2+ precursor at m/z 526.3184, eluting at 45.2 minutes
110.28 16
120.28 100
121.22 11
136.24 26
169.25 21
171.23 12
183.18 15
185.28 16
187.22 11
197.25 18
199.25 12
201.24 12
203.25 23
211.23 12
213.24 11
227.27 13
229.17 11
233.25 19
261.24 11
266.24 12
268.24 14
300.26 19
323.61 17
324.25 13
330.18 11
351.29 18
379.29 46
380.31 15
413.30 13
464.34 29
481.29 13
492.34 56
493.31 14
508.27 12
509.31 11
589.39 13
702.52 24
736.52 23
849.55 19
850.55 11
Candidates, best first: {"IGAHIPIFIA": 0.99}
Elemental formula: C52H82N12O11 | Error: -0.3 ppm | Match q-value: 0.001 | Protein: Mitochondrial inner membrane protein OXA1L (408349, A0A7M7GYT5) | Taxon: Apis mellifera | Observed mass: 1050.622 Da | Peptide ends: one end was not made by the enzyme
Peak assignments: Imm-F at 120.28, b5 at 492.34, b4 at 379.29, a5 at 464.34, b7 at 702.52, y2 at 203.25, b8 at 849.55, a4 at 351.29, Imm-H at 110.28, y2-H2O at 185.28, b4 isotope at 380.31, b5 isotope at 493.31, b6 at 589.39, b2 at 171.23, b8 isotope at 850.55

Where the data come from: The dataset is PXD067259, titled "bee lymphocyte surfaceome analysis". Species: Apis mellifera. Experimental condition: material: hemocytes; extract: cell-surface tryptic shaving peptides. The peptides result from digestion with trypsin. Spectra were recorded on Orbitrap Exploris 240 using HCD fragmentation. Fragments were measured at unit resolution, so match them within 0.5 m/z.